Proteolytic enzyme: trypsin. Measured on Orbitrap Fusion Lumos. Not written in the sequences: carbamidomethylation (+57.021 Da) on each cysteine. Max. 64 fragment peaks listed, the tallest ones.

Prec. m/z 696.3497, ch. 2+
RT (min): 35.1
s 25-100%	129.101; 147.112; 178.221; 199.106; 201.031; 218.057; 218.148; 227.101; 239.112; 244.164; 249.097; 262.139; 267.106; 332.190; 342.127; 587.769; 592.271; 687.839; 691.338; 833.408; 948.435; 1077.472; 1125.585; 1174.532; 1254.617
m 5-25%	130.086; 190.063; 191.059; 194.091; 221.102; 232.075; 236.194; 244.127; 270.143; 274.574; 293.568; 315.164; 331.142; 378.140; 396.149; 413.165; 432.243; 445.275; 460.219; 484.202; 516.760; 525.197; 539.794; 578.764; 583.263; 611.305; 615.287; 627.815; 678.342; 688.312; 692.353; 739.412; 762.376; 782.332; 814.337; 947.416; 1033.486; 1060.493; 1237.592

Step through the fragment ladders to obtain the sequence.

The precursor m/z of 696.3497 at charge 2+ translates to a neutral mass of 1390.685 Da.

Series: y; read from: C-terminus; start: water plus a proton (19.018):
y1 147.112: +128.094 = K
y2 218.148: +71.036 = A
y3 332.190: +114.042 = N
y4 445.275: +113.085 = L/I
y6 739.412: +294.137 = maybe F + F
y 1125.585: +386.173 = an unresolved gap
y 1254.617: +129.032 = E
Intact peptide (MH+) less the final y ion: 137.08 = H

Reading from the N-terminal end, the b series starts at a proton (1.007):
b2 267.106: +266.099 = a gap (could be E + H, in either order)
b3 396.149: +129.043 = E
b4 525.197: +129.048 = E
b 947.416: +422.219 = an unresolved gap
b 1060.493: +113.077 = L/I
b 1174.532: +114.039 = N
Step from the final b ion to the whole peptide (MH+ - H2O): 199.15 = a gap (could be A + K, in either order)

Between the cleavages of b 525.197 and y 739.412, by the precursor mass: 128.09 = K

Sequence with mass gaps: HEEEK[294.137]LNAK. L = Leu or Ile.

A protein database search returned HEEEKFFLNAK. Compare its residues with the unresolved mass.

FF weighs 294.137, for the gap of 294.137.
Peptide mass: 1390.688 Da (calculated).

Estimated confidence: 99%
Peak annotations:
y1-18	129.101
y1-17	130.086
y1	147.112
y2	218.148
a2	239.112
b2-18	249.097
b2	267.106
y3-17	315.164
y3	332.190
b3-18	378.140
b3	396.149
y4	445.275
b4	525.197
b9-18^2	578.764
b9^2	587.769
y10^2	627.815
precursor-17^2	687.839
y6	739.412
b6-18	782.332
b7	947.416
b8	1060.493
y9	1125.585
b9	1174.532
y10-17	1237.592
y10	1254.617
Probably mixed in: GCPEDAAVCAVDK/2 at m/z 696.30, with b2 218.057, y2 262.139, y4 432.243, y5 592.271, y6 691.338, y7 762.376, y8 833.408, y9 948.435, y10 1077.472